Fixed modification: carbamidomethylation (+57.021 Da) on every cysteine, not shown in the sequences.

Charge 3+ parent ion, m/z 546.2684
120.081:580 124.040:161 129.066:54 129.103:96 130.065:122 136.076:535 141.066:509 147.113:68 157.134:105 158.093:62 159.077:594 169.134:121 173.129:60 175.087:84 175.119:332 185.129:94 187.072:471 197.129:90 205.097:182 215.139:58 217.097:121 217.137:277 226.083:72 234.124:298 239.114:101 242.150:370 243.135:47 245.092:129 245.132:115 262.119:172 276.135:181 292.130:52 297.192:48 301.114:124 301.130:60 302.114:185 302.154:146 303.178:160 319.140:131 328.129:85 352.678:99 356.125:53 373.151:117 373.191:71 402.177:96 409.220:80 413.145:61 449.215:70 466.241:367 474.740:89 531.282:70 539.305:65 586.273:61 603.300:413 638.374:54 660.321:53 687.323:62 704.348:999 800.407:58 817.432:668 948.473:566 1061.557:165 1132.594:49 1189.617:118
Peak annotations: F immonium = 120.081, internal GA = 129.066, Y immonium = 136.076, internal AL-CO = 157.134, y1-NH3 = 158.093, a2 = 159.077, y1 = 175.119, internal AL = 185.129, b2 = 187.072, internal IT-H2O = 197.129, internal FG = 205.097, internal IT = 215.139, internal LM-CO = 217.137, internal NF-CO = 234.124, internal TH = 239.114, internal GAL = 242.150, internal LM = 245.132, internal NF = 262.119, internal FGA = 276.135, internal YQ = 292.130, b3 = 301.114, internal HY = 301.130, y4++ = 302.154, y2 = 303.178, internal NFG = 319.140, y5++ = 352.678, internal GALM = 373.191, internal THY = 402.177, y6++ = 409.220, y3-NH3 = 449.215, y3 = 466.241, y7++ = 474.740, y8++ = 531.282, y4 = 603.300, y5-NH3 = 687.323, y5 = 704.348, y6-NH3 = 800.407, y6 = 817.432, y7 = 948.473, y8 = 1061.557, y9 = 1132.594, y10 = 1189.617
Matches:
#1 GENFGALMITHYQR, confident
PTMs: none | Calculated mass: 1635.7828 Da | Mass error: +0.4 ppm | Intensity explained: 80% | Backbone bonds with an ion: 12 of 13 | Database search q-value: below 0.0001

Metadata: Organism: Staphylococcus aureus. Conditions of this sample: strain: SA191REV (sequence type 239); material: cells; medium: LB. Peptides were produced with trypsin as the protease. The instrument was Q Exactive HF.